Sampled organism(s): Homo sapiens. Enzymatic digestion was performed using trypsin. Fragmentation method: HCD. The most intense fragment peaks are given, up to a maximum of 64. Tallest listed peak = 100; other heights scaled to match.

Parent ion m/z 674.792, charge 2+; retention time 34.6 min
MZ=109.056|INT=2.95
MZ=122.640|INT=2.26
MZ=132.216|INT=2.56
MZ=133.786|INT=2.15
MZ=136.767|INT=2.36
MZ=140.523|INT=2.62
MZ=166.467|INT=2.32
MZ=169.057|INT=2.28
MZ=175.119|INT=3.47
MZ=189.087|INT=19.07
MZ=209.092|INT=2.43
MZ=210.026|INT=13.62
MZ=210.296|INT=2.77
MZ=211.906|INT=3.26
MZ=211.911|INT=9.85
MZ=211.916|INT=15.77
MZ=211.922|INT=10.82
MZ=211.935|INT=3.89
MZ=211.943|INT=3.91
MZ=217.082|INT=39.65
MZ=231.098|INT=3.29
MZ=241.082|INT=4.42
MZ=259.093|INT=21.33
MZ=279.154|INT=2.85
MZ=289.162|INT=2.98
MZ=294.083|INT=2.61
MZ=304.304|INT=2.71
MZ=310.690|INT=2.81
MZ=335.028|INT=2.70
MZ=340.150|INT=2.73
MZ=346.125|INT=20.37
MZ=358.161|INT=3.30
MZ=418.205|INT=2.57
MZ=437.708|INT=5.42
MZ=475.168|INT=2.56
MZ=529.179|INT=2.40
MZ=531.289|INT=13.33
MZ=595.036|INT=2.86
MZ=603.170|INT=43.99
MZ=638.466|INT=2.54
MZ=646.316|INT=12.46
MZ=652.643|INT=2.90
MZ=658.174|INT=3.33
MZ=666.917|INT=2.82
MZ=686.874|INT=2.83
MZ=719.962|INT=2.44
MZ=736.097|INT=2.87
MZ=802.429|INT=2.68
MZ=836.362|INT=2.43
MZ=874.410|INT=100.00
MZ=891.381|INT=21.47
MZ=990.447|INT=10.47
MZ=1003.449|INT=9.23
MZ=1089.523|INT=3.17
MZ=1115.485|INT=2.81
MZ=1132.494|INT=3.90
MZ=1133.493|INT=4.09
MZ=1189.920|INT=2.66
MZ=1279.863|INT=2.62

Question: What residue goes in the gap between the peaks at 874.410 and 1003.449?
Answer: The gap is 129.039, which matches glutamine (Q) with deamidation, residue mass 129.043.

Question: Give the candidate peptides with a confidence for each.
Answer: SEEQ[Deamidated]PMDLENR (confidence 99%)

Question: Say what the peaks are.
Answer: 175.119 y1 | 189.087 a2 | 217.082 b2 | 231.098 internal EE-28 | 241.082 internal EE-18 | 259.093 internal EE | 289.162 y2 | 340.150 internal DLE-18 | 346.125 b3 | 358.161 internal DLE | 418.205 y3 | 437.708 y7^2 | 475.168 b4 | 531.289 y4 | 646.316 y5 | 874.410 y7 | 1003.449 y8 | 1132.494 y9 | 1133.493 y9 M+1

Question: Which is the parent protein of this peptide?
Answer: Remodeling and spacing factor 1 (RSF1, Q96T23), residues 255 to 265.

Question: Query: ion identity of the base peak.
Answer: The identity of the m/z 874.410 peak is y7: the last 7 residues (PMDLENR), charge 1+.

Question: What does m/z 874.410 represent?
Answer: Peak m/z 874.410 -> y7: the last 7 residues (PMDLENR), charge 1+.